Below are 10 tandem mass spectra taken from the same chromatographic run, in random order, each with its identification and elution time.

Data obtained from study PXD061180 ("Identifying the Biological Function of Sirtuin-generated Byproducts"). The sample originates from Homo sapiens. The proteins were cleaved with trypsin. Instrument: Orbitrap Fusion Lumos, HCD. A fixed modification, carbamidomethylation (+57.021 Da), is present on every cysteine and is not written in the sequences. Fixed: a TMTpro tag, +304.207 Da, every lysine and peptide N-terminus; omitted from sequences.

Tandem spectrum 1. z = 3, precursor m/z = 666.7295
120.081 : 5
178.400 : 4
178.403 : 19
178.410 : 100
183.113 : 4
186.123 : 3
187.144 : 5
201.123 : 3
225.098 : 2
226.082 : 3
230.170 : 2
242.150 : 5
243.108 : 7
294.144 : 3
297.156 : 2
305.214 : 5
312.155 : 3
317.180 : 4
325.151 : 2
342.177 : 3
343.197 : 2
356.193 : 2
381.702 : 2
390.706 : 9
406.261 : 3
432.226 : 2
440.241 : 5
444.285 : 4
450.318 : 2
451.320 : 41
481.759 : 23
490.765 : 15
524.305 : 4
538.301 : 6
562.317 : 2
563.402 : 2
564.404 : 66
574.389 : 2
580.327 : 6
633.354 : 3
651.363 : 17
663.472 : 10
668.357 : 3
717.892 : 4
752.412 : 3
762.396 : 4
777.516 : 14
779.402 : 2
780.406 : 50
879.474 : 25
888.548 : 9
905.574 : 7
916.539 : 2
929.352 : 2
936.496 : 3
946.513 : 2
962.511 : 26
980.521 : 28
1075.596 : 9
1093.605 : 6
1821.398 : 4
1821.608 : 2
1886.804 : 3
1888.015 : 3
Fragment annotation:
183.113,internal VT-H2O
201.123,internal VT
242.150,internal IQ
243.108,internal QN
305.214,whole tag
342.177,internal QNV
343.197,internal TIQ
356.193,internal IQN
406.261,b1+
451.320,y1+
562.317,b3-H2O+
564.404,y2+
580.327,b3+
633.354,b4-H2O+
651.363,b4+
663.472,y3+
752.412,a5+
762.396,b5-H2O+
777.516,y4+
780.406,b5+
879.474,b6+
888.548,y5-NH3+
905.574,y5+
962.511,b7-H2O+
980.521,b7+
1075.596,b8-H2O+
1093.605,b8+
Match: TSSAEVTIQNVIK (high)
Retention time: 57.6 min

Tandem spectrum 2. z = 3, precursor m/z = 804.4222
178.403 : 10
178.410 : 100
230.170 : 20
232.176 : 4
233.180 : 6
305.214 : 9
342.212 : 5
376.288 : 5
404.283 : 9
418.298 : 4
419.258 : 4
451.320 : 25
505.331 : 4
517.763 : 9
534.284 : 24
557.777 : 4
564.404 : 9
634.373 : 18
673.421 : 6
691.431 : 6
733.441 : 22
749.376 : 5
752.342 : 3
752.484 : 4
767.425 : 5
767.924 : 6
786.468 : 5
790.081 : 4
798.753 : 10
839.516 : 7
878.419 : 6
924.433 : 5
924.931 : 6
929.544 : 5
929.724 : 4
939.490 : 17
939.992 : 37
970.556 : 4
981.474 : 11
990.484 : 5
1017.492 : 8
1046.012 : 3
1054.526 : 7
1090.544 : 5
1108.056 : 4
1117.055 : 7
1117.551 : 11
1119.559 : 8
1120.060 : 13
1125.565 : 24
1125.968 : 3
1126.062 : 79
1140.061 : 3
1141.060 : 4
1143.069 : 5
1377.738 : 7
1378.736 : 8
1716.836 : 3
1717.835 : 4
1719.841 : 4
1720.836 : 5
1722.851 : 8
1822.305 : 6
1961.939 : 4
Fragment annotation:
305.214,whole tag
419.258,b1+
451.320,y1+
517.763,b7++
534.284,b2+
557.777,b8-NH3++
564.404,y2+
749.376,b5+
752.484,y4+
767.425,y10++
767.924,y10++ isotope
798.753,prec-NH3+++
839.516,y5+
878.419,b6+
924.433,b14++
924.931,b14++ isotope
939.490,y14++
939.992,y14++ isotope
970.556,y6+
1017.492,b7-NH3+
1377.738,y9+
1378.736,y9+ isotope
Match: NDGSAERPYFMSSTLK (high)
Retention time: 36.4 min

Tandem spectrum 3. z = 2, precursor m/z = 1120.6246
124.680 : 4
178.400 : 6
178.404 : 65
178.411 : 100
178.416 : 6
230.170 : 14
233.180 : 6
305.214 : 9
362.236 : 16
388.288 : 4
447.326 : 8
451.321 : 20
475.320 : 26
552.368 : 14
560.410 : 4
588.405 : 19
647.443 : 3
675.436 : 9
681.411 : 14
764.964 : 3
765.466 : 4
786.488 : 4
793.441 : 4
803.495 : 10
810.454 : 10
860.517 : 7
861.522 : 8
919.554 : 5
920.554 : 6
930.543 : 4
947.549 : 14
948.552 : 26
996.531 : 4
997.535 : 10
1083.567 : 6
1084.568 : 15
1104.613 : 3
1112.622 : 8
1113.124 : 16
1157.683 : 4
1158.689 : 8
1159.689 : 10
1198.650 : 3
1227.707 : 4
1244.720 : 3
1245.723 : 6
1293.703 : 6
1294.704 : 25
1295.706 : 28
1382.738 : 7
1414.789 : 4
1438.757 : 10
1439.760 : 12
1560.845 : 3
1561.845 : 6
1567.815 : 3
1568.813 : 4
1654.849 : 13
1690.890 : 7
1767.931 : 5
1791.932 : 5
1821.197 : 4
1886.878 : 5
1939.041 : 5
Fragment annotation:
305.214,whole tag
362.236,b1+
447.326,a2+
451.321,y1+
475.320,b2+
552.368,y2+
560.410,a3+
588.405,b3+
647.443,a4+
675.436,b4+
681.411,y3+
803.495,b5+
810.454,y4+
860.517,b6+
919.554,a7+
920.554,a7+ isotope
947.549,b7+
996.531,y5+
1083.567,y6+
1157.683,b9+
1244.720,b10+
1293.703,y8+
Match: GLLSQGSPLSWEETK (high)
Retention time: 75.4 min

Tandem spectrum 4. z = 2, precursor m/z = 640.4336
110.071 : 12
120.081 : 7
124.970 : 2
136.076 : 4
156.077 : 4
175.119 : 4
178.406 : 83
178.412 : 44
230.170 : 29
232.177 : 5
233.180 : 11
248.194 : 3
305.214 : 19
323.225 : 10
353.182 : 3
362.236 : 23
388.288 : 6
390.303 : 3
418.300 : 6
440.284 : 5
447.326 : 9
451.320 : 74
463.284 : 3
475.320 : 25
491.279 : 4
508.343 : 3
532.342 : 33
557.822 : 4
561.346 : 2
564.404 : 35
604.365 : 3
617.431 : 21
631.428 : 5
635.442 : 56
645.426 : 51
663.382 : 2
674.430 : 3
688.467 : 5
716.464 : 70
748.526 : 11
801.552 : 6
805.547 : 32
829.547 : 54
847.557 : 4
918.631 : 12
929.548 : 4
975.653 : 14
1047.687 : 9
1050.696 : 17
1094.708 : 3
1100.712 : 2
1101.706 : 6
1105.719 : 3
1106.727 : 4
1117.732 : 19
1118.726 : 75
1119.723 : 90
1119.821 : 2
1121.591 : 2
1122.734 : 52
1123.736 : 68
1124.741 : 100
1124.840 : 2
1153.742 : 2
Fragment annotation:
305.214,whole tag
362.236,b1+
447.326,a2+
451.320,y1+
475.320,b2+
532.342,b3+
564.404,y2+
617.431,y3-H2O+
631.428,prec-H2O++
635.442,y3+
645.426,b4+
688.467,a5+
716.464,b5+
748.526,y4+
801.552,a6+
805.547,y5+
829.547,b6+
918.631,y6+
Match: GLGIAIK (high)
Retention time: 52.9 min

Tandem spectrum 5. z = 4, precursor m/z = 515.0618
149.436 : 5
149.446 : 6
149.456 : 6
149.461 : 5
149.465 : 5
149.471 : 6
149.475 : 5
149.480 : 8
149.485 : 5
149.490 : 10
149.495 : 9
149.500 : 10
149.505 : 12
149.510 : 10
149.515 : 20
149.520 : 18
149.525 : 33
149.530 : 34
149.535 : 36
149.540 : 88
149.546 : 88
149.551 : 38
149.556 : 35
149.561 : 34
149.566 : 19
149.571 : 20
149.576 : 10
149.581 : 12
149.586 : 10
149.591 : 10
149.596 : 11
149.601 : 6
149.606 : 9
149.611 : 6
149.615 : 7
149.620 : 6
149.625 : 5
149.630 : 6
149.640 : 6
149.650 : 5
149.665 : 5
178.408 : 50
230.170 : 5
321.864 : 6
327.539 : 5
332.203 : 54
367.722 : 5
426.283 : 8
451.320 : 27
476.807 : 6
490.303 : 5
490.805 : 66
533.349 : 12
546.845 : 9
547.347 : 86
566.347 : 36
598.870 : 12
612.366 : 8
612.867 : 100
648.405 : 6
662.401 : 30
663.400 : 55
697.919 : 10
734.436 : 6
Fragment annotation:
332.203,y3++
367.722,y4++
426.283,b2++
451.320,y1+
490.805,b3++
547.347,b4++
566.347,y2+
612.867,b5++
662.401,b6++
663.400,y3+
697.919,b7++
734.436,y4+
Match: KNEIMVAPDK (high)
Retention time: 25.6 min

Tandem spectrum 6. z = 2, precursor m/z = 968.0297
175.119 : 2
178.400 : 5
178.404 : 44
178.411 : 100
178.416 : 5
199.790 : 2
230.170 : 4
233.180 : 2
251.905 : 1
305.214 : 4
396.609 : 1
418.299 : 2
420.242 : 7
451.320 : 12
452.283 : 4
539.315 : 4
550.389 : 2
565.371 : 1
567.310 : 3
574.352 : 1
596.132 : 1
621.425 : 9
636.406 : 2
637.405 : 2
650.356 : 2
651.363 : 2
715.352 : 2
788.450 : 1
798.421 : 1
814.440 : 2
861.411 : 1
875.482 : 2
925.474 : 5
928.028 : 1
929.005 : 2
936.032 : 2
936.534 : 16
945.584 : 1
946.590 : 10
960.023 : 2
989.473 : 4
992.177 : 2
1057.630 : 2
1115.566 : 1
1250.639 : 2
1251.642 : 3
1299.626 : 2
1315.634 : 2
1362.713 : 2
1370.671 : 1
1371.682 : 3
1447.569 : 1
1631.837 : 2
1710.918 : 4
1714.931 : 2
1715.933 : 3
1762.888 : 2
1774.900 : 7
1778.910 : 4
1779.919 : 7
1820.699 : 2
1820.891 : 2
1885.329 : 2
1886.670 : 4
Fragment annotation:
305.214,whole tag
420.242,b1+
451.320,y1+
539.315,a2+
567.310,b2+
621.425,y3+
861.411,b4+
925.474,b5-CH4SO+
936.032,prec-CH4SO++
946.590,y6+
989.473,b5+
1057.630,y7-NH3+
1250.639,b8-CH4SO+
Match: DFM[Oxidation]FQPLDGLK (high)
Retention time: 83.0 min

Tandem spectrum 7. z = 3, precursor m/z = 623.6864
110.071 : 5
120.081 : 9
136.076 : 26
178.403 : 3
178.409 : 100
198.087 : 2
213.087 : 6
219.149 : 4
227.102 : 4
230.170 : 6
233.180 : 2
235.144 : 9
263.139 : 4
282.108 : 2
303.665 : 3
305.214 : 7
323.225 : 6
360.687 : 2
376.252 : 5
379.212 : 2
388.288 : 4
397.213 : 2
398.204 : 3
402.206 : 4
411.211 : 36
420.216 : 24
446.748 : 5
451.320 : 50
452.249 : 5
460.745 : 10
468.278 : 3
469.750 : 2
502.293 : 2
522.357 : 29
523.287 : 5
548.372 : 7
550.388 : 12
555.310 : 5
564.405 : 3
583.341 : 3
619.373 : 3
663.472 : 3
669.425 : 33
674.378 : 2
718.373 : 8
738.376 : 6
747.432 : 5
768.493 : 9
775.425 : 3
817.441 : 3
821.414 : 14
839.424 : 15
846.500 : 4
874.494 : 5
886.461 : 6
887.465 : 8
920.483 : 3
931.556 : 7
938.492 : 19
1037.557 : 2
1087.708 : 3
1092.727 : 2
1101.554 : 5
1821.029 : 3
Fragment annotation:
120.081,imm(F)
136.076,imm(Y)
305.214,whole tag
451.320,y1+
452.249,b1+
522.357,y2+
523.287,b2+
669.425,y3+
674.378,b4-CH4SO+
738.376,b4+
768.493,y4+
775.425,b5-CH4SO+
821.414,b5-H2O+
839.424,b5+
874.494,b6-CH4SO+
920.483,b6-H2O+
931.556,y5+
938.492,b6+
1037.557,b7-CH4SO+
1101.554,b7+
Match: M[Oxidation]ATNTVYVFAK (high)
Retention time: 48.2 min

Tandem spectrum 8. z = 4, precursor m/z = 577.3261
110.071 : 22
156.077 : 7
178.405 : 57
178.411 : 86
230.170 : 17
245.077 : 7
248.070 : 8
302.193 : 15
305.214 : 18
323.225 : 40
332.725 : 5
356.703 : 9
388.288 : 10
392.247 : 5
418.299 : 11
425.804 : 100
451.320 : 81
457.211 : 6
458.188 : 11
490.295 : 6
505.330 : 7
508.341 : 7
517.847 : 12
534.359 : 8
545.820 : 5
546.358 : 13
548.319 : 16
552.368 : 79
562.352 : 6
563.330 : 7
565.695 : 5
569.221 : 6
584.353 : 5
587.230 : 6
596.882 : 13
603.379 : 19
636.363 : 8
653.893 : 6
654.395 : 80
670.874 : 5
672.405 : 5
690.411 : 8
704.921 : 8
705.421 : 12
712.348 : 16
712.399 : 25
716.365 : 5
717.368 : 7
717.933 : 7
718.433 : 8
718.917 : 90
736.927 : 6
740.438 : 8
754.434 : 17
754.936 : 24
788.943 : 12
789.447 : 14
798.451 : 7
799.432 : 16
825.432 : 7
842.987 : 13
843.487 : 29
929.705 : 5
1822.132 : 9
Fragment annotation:
245.077,internal DE
248.070,internal SC
305.214,whole tag
356.703,y3++
418.299,b1+
425.804,b2++
451.320,y1+
458.188,internal PSGTD
517.847,b4++
534.359,y2-H2O+
546.358,b5++
552.368,y2+
587.230,internal PSGTDE
596.882,b6++
654.395,b7++
712.399,y3+
718.917,b8++
754.434,b9++
754.936,b9++ isotope
788.943,b10-H2O++
789.447,b10-H2O++ isotope
799.432,y4+
Match: LKPSGTDEASCTK (high)
Retention time: 16.8 min

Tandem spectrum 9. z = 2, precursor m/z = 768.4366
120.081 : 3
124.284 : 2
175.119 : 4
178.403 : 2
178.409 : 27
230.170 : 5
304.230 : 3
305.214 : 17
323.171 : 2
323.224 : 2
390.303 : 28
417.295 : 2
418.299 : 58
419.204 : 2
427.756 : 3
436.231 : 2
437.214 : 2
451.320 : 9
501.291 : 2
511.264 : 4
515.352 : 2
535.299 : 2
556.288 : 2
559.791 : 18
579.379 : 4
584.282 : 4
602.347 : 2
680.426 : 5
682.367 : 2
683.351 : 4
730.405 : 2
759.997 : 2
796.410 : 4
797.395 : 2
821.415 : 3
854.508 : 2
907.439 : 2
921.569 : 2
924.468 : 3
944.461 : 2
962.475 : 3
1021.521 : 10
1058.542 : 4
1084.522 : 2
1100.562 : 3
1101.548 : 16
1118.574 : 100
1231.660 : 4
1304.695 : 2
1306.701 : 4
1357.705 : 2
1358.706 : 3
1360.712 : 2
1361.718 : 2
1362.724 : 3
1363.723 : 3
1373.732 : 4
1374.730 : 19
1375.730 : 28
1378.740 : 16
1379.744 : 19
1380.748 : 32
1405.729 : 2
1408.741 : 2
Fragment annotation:
120.081,imm(F)
175.119,y1+
305.214,whole tag
323.171,internal PPQ
390.303,a1+
418.299,b1+
419.204,y3-NH3+
436.231,y3+
437.214,internal PPQN
511.264,y8++
515.352,b2+
535.299,y4+
559.791,y9++
584.282,internal PPQNF
682.367,y5+
683.351,internal PPQNFV
796.410,y6+
854.508,b5+
907.439,y7-NH3+
924.468,y7+
1021.521,y8+
1101.548,y9-NH3+
1118.574,y9+
Match: LPPQNFVNFR (high)
Retention time: 61.6 min

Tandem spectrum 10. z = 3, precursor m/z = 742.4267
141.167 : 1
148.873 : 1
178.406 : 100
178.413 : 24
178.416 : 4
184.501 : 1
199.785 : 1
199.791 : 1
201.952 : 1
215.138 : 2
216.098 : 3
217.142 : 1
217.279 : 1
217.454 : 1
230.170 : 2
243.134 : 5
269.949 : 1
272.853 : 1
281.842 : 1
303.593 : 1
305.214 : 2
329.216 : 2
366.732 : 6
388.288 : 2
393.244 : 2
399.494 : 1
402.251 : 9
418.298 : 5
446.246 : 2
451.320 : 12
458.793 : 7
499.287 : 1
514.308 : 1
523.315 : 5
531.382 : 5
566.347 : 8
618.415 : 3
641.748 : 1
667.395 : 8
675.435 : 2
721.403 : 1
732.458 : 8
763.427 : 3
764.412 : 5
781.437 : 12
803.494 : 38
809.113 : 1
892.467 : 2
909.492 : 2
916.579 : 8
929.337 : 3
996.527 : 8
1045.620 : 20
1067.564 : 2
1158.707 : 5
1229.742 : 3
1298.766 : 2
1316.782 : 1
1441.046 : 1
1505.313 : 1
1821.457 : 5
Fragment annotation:
215.138,internal LE-CO
216.098,internal SQ
243.134,internal LE
305.214,whole tag
418.298,b1+
446.246,y5-H2O++
451.320,y1+
531.382,b2+
566.347,y2+
618.415,b3+
667.395,y3+
675.435,b4+
732.458,b5+
763.427,y4-H2O+
764.412,y4-NH3+
781.437,y4+
803.494,b6+
892.467,y5-NH3+
909.492,y5+
916.579,b7+
996.527,y6+
1045.620,b8+
1067.564,y7+
1158.707,b9+
1229.742,b10+
1298.766,b11-H2O+
1316.782,b11+
Match: ILSGGALELASQNTDK (high)
Retention time: 70.6 min